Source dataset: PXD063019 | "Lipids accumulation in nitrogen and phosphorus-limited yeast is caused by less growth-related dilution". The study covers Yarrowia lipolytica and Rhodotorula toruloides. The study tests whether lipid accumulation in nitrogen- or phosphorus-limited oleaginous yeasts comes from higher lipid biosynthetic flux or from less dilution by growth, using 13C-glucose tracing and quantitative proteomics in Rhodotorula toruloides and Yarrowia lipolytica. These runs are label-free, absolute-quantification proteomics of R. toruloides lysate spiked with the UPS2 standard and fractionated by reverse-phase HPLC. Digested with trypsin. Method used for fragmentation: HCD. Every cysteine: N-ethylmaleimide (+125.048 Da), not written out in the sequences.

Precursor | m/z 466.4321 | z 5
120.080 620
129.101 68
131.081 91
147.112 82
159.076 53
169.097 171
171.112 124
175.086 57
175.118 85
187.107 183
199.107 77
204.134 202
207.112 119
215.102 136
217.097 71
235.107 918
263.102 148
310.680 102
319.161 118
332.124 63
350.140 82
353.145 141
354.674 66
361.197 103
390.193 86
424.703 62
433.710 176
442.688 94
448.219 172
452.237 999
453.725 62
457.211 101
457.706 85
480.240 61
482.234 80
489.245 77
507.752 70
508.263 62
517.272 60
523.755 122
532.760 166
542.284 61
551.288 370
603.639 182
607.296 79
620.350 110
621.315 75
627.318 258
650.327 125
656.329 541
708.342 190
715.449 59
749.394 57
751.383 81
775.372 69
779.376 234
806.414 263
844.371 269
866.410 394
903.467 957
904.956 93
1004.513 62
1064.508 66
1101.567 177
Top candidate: VDFSATTRPHDPTPGEYRGPK, near certain
Modified residues: none; Calculated mass: 2327.1295 Da; Matched intensity: 62%; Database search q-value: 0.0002; Neutral mass: 2327.124 Da; Order taken from the database: V1-D2, T6-D11, Y17-P20
Peak assignments:
mz,ion
120.080,immonium F
129.101,y1-H2O
131.081,int. SA-CO
147.112,y1
159.076,int. SA
171.112,int. PT-CO
187.107,a2
199.107,int. PT
207.112,int. FS-CO
215.102,b2
217.097,int. FS-H2O
235.107,int. FS
263.102,int. DF
310.680,y5++
452.237,y8++
542.284,y10-H2O++
551.288,y10++
603.639,y16+++
620.350,y5
627.318,y17+++
656.329,y18+++
749.394,y6
806.414,y7
903.467,y8
904.956,y16++
1004.513,y9
1101.567,y10